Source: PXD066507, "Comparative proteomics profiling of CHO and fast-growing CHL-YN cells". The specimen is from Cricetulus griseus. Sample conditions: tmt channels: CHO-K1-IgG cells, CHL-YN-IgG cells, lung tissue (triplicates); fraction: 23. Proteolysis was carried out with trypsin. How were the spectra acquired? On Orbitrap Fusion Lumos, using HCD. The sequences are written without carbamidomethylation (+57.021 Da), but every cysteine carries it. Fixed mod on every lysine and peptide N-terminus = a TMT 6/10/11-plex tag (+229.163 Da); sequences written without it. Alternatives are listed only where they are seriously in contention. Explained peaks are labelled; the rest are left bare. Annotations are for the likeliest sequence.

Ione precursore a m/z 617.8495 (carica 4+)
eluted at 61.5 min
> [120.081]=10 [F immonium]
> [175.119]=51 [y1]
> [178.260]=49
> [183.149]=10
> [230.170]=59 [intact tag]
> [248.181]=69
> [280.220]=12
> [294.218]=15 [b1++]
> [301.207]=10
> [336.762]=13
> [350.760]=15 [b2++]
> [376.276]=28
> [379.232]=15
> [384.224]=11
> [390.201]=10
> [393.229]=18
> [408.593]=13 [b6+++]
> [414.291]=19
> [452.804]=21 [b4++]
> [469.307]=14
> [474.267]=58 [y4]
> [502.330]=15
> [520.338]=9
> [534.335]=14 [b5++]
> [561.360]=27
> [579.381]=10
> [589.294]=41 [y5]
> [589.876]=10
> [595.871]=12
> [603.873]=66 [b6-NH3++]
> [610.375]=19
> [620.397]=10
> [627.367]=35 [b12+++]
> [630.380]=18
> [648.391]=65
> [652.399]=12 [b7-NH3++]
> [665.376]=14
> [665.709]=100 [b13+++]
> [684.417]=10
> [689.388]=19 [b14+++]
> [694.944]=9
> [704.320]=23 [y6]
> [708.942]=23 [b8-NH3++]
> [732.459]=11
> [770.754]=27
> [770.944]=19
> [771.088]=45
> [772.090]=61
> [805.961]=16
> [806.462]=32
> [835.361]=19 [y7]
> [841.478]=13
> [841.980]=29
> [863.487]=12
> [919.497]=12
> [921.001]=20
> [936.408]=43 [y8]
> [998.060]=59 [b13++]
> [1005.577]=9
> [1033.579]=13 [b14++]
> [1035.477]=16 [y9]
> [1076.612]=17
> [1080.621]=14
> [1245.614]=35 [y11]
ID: KLFGYRPLVTMDDAVER (0.99)
Modified residues: only the fixed ones
Chemical formula: C106[13C]8H184N26[15N]2O30S
Calculated mass: 2467.3663 Da
Error: +1.1 ppm
Bond coverage: 13 of 16
Neutral mass: 2467.369 Da